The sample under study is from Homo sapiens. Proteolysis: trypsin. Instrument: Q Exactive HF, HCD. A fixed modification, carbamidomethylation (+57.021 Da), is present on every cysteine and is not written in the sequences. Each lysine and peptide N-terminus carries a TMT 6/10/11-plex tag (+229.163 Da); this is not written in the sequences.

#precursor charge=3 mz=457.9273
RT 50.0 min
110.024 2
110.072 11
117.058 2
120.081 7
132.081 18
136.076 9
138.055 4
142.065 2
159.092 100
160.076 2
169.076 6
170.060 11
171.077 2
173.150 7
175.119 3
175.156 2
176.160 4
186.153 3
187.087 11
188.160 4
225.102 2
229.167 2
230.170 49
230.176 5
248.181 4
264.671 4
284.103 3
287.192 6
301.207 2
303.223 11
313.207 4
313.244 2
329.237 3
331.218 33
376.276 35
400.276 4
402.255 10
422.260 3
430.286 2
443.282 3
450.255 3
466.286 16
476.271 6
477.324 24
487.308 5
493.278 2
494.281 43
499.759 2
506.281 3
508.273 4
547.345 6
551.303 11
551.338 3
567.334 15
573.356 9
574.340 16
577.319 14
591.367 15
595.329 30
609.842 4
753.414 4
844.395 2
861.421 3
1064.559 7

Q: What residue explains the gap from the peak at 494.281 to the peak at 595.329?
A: The residue matching the gap of 101.048 is threonine (T), residue mass 101.048.

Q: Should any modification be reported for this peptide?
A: No, nothing to report.

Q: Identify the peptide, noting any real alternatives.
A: {"TYTWNTK": "near certain, 98%"}

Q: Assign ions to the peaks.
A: 159.09 is imm W; 230.17 is intact tag; 494.28 is b2; 376.28 is y1; 331.22 is b1; 595.33 is b3; 477.32 is y2; 574.34 is y3-NH3; 466.29 is a2; 591.37 is y3; 567.33 is a3; 577.32 is b3-H2O; 303.22 is a1; 136.08 is imm Y; 573.36 is y3-H2O; 476.27 is b2-H2O